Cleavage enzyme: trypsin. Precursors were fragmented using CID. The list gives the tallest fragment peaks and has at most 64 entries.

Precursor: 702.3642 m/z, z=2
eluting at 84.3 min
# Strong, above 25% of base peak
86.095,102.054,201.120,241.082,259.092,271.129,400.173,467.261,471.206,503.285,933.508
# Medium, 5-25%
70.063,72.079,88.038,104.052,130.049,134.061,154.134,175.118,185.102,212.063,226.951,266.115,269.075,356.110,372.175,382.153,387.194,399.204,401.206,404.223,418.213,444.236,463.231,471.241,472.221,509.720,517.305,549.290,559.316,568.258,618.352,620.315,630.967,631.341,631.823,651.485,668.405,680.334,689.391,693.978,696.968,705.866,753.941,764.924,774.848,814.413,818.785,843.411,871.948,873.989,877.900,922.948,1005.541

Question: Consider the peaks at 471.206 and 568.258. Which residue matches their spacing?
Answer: Between the peaks lies a gap of 97.052, matching proline (P), for which the residue mass is 97.053.

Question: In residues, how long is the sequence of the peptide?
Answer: Peptide length = 12 residues.

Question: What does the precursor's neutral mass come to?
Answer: (m/z − 1.00728) × 2 = 1402.714 Da.

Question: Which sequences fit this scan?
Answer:
1. [Formyl]-IEEAPFATLTQR [fairly confident, 90%]

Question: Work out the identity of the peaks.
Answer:
P immonium 70.06
L/I immonium 86.10
E immonium 102.05
y1 175.12
int EE-H2O 241.08
int EE 259.09
b2 271.13
a3 372.18
y3-NH3 387.19
b3 400.17
y3 404.22
y8^2+ 467.26
b4 471.21
y4 517.31
b5 568.26
y5 618.35
int PFATLT 631.34
y11^2+ 631.82
y6 689.39
y8 933.51